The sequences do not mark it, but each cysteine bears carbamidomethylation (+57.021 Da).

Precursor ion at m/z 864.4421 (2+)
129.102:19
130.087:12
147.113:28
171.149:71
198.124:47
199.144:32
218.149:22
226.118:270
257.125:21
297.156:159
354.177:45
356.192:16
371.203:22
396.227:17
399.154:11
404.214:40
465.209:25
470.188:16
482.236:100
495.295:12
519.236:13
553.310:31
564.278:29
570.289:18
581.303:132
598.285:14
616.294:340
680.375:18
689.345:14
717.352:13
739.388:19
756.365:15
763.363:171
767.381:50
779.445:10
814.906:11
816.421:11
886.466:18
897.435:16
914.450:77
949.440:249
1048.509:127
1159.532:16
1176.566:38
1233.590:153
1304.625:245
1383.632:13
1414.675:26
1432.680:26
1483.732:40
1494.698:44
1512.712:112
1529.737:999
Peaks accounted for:
147.11,y1
218.15,y2
404.21,y4
519.24,y5
616.29,y6
763.36,y7
949.44,y8
1048.51,y9
1176.57,y10
1233.59,y11
1304.63,y12
1432.68,y13
1529.74,y14
814.91,y15++
199.14,b2
495.30,b5
680.38,b7
779.45,b8
129.10,y1-H2O
130.09,y1-NH3
598.29,y6-H2O
1159.53,y10-NH3
1414.68,y13-H2O
1512.71,y14-NH3
756.37,y14-H2O++
171.15,a2
198.12,internal-PQ-CO
226.12,internal-PQ
257.13,internal-QAG
297.16,internal-PQA
354.18,internal-PQAG
356.19,internal-AGQV
396.23,internal-VPQA
399.15,internal-PDS(+27.99)A
470.19,internal-PDS(+27.99)AA
482.24,internal-PQAGQ
581.30,internal-PQAGQV
What it could be:
* VVPQAGQVWFPDS(+27.99)AAK - highly likely, 90%
Mods: formylation on S13
Matched intensity: 89%
Backbone bonds with an ion: 14 of 15
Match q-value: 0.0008
Residues the ladder does not order: S13-A14

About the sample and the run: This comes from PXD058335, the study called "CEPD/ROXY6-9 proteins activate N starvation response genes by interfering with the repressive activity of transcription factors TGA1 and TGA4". The sample was prepared from Arabidopsis thaliana. Experimental condition: strain: Col-0; material: root; treatment: biotin 150 µM, 1 h; extract: streptavidin pull-down of biotinylated proteins. Cleaved with trypsin. Spectra were acquired on Q Exactive HF. Fragments with a clear isotope pattern were recalculated as singly charged ions.